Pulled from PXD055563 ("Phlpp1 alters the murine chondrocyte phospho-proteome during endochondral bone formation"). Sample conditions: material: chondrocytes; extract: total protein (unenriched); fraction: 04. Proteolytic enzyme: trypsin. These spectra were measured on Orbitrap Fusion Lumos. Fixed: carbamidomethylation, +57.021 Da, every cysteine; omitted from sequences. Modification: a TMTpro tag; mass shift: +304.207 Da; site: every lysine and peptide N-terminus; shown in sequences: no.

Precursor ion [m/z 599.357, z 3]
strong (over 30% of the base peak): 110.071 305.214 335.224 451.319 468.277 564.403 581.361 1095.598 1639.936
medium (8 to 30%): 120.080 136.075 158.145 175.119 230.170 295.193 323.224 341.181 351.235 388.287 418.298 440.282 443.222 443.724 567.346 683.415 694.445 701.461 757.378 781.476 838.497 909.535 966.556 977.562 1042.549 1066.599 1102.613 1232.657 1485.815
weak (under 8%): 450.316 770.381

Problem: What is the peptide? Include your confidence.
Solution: YLLSGAGEHLK
P(correct): 99%

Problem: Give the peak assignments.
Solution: 451.319 y1+, 564.403 y2+, 701.461 y3+, 351.235 y3++, 1102.613 y8+, 468.277 b1+, 581.361 b2+, 694.445 b3+, 781.476 b4+, 838.497 b5+, 909.535 b6+, 966.556 b7+, 1095.598 b8+, 1232.657 b9+, 440.282 a1+, 110.071 Imm-H, 136.075 Imm-Y, 305.214 whole tag

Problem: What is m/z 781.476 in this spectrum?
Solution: m/z 781.476 = b4+; the first 4 residues (YLLS), charge 1+.

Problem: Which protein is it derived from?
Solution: Myosin-9 (Myh9, Q8VDD5), residues 279 to 289.

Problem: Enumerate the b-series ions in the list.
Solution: b1, b2, b3, b4, b5, b6, b7, b8 and b9.